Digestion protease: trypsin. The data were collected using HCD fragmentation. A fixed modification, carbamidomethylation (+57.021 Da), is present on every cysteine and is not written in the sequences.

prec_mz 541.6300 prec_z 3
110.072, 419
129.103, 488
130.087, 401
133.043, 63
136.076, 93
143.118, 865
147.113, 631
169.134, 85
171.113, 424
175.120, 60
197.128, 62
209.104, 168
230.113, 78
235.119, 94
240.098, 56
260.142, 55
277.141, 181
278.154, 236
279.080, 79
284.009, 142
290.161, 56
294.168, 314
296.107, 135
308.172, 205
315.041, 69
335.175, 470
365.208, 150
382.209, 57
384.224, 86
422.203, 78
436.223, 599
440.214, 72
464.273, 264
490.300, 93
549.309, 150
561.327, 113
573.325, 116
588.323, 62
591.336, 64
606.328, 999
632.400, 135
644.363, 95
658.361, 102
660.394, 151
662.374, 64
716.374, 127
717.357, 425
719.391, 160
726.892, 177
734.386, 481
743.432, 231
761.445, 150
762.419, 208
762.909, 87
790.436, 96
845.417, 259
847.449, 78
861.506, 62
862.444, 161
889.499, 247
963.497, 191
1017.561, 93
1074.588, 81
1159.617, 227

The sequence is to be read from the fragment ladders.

Precursor: m/z 541.6300; charge: 3+; neutral mass: 1621.868 Da.

Beginning at water plus a proton (19.018), read the y ions from the C-terminus:
y1 147.113: +128.095 = K
y2 278.154: +131.041 = M
y3 335.175: +57.021 = G
y4 436.223: +101.048 = T
y5 549.309: +113.086 = L/I
y6 606.328: +57.019 = G
y7 734.386: +128.058 = Q
y8 862.444: +128.058 = Q
y9 963.497: +101.053 = T
y11 1159.617: +196.120 = a gap that may be P + V (this step gives no order)
Beyond the last y ion, up to the whole peptide (MH+): 463.26 = a gap, not read here

From the N-terminus, the b series, with one proton (1.007) as its origin:
b2 171.113: +170.106 = a gap that may be A + V, or G + L/I (this step gives no order)
b3 308.172: +137.059 = H
b4 464.273: +156.101 = R
b5 561.327: +97.054 = P
b6 660.394: +99.067 = V
b7 761.445: +101.051 = T
b8 889.499: +128.054 = Q
b9 1017.561: +128.062 = Q
b10 1074.588: +57.027 = G

These singly charged ions give only part of the sequence: (170.106 Da)HRPVTQQGLTGMK. L = Leu or Ile.

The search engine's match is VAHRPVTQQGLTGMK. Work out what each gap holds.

The gap of 170.106 is VA, calculated 170.106.
The peptide's calculated mass is 1621.872 Da.

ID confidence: high, 99%
Labelled peaks:
| m/z | ion |
|---|---|
| 147.113 | y1 +K |
| 278.154 | y2 +M |
| 335.175 | y3 +G |
| 436.223 | y4 +T |
| 549.309 | y5 +L |
| 606.328 | y6 +G |
| 734.386 | y7 +Q |
| 862.444 | y8 +Q |
| 963.497 | y9 +T |
| 1159.617 | y11 +PV |
| 658.361 | y12²⁺ +R |
| 726.892 | y13²⁺ +H |
| 171.113 | b2 +VA |
| 308.172 | b3 +H |
| 464.273 | b4 +R |
| 561.327 | b5 +P |
| 660.394 | b6 +V |
| 761.445 | b7 +T |
| 889.499 | b8 +Q |
| 1017.561 | b9 +Q |
| 1074.588 | b10 +G |
| 129.103 | y1-H2O |
| 130.087 | y1-NH3 |
| 260.142 | y2-H2O |
| 588.323 | y6-H2O |
| 716.374 | y7-H2O |
| 717.357 | y7-NH3 |
| 845.417 | y8-NH3 |
| 290.161 | b3-H2O |
| 743.432 | b7-H2O |
| 143.118 | a2 |
| 632.400 | a6 |
| 861.506 | a8 |
| 169.134 | int PV-CO |
| 197.128 | int PV |
| 209.104 | int AH |
| 230.113 | int TQ |
| 294.168 | int HR |
| 110.072 | immonium H |